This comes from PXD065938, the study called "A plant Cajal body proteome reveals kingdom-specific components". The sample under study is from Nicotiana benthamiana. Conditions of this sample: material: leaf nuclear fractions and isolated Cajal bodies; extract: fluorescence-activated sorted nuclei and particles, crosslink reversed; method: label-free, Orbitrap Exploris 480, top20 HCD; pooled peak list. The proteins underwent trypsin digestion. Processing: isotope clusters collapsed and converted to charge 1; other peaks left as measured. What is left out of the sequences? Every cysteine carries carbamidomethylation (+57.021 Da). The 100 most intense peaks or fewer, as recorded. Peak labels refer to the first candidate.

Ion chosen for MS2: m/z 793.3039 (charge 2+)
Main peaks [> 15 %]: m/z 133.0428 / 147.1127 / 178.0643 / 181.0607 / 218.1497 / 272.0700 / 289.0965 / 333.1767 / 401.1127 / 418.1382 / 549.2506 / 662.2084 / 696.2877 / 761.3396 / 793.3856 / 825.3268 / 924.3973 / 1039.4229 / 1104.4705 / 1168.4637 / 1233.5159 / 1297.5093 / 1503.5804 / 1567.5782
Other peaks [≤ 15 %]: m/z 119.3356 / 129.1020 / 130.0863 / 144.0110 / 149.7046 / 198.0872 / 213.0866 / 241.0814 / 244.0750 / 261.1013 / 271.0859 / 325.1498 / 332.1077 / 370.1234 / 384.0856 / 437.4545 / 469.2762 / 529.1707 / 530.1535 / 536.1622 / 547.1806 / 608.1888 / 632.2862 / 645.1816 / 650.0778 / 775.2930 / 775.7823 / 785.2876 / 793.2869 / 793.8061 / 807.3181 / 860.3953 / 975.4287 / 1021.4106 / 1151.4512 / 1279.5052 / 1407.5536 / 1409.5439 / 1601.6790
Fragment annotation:
- 1297.51: y11
- 289.10: b2
- 1039.42: y9
- 825.33: y7
- 1168.46: y10
- 133.04: a1
- 1233.52: y11-CH4SO
- 418.14: b3
- 924.40: y8
- 218.15: y2
- 549.25: y5
- 272.07: b2-NH3
- 1104.47: y10-CH4SO
- 333.18: y3
- 696.29: y6
- 147.11: y1
- 401.11: b3-NH3
- 662.21: b5
- 1407.55: y12-H2O
- 547.18: b4
- 975.43: y9-CH4SO
- 645.18: b5-NH3
- 271.09: b2-H2O
- 261.10: a2
- 807.32: y7-H2O
- 860.40: y8-CH4SO
- 129.10: y1-H2O
- 1021.41: y9-H2O
- 130.09: y1-NH3
- 1279.51: y11-H2O
- 529.17: b4-H2O
- 632.29: y6-CH4SO
- 332.11: int. SED
- 530.15: b4-NH3
Peptide call: CQEEDVEM[Oxidation]SEDAK - 0.99
Mods: oxidation on M8
Formula: C60H96N16O30S2
Theoretical neutral mass: 1584.5920 Da
Measured neutral mass: 1584.593 Da